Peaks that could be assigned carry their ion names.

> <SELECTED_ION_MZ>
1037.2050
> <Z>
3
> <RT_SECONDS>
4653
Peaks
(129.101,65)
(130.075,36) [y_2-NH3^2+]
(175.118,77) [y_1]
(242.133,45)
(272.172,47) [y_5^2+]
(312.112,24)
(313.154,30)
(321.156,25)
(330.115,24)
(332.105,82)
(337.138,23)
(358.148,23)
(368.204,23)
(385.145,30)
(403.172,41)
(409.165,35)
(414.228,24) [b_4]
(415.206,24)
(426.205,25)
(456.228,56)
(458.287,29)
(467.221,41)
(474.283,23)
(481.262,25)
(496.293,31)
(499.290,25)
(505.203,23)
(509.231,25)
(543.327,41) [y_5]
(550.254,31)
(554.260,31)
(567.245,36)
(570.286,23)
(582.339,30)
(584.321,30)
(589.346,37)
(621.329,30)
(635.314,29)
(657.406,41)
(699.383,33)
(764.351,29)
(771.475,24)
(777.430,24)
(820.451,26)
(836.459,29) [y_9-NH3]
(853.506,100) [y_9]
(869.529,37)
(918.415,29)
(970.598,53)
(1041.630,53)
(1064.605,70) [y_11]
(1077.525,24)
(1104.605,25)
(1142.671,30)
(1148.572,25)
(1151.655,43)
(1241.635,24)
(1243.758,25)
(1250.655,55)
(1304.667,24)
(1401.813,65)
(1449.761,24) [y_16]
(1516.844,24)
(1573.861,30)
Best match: DGKLLGDVHPDVWEVAGAVSPNPGGVGPLTR
Confidence: possible
Lower-ranked matches: -

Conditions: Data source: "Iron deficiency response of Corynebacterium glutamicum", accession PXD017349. The material is from Corynebacterium glutamicum ATCC 13032. Experimental condition: strain: ATCC 13032; genotype: wild type; material: cells; medium: glucose minimal medium; time: late exponential phase; treatment: regular iron; dose: 36 µM iron. The proteins had been digested by trypsin. Acquired on TripleTOF 6600.